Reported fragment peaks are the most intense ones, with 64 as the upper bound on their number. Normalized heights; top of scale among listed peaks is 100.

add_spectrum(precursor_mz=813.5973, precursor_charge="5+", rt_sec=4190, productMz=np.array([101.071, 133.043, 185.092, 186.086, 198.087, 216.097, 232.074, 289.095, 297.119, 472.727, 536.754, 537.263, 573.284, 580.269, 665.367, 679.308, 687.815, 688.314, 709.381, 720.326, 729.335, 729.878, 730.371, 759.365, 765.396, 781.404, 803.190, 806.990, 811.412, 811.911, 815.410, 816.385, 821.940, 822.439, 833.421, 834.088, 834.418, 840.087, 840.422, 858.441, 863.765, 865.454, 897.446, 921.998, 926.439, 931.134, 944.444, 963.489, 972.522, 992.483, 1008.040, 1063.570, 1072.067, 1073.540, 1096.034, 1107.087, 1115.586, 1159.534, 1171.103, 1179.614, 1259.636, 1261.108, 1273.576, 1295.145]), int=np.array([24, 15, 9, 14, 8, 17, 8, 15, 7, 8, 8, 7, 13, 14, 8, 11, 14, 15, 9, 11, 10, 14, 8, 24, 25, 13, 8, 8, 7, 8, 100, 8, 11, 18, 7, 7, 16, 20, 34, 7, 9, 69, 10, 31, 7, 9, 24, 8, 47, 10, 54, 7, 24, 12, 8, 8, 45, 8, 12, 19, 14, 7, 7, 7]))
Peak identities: 101.071 imm Q, 133.043 imm C(cam), 185.092 internal PS, 186.086 internal GQ, 198.087 internal QS-H2O, 216.097 internal QS, 232.074 internal AC[+57.0215], 289.095 internal C[+57.0215]Q, 573.284 b6, 729.878 y11^2, 759.365 b7, 765.396 y12^2, 816.385 b8, 821.940 y13^2, 822.439 y13^2 13C, 840.087 y21^3, 840.422 y21^3 13C, 863.765 y22^3, 865.454 y14^2, 897.446 y23^3, 921.998 y15^2, 926.439 b9-H2O, 931.134 y24^3, 944.444 b9, 972.522 y16^2, 1008.040 y17^2, 1072.067 y18^2, 1115.586 y19^2, 1159.534 b11, 1171.103 y20-NH3^2, 1179.614 y20^2, 1259.636 y21^2, 1273.576 b12, 1295.145 y22^2
Likeliest peptide: LPSSSTWGQQSNTTAC[+57.0215]QSQATLSLAEIQKLEEERER, fairly high or PLSSSTWGQQSNTTAC[+57.0215]QSQATLSLAEIQKLEEERER, very low
These differ by one swap of neighbours.
Modified residues: carbamidomethylation on C16
Elemental formula: C168H275N51O64S
Precursor mass error: -1.3 ppm
Share of listed intensity explained: 65%
Order taken from the database: L1-T6, Q10-S11, E26-R36

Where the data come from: The sample was obtained from Homo sapiens. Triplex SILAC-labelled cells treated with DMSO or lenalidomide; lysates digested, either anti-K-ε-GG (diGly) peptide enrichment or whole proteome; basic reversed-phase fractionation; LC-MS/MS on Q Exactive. The sample was digested using trypsin. Which fragmentation method? HCD.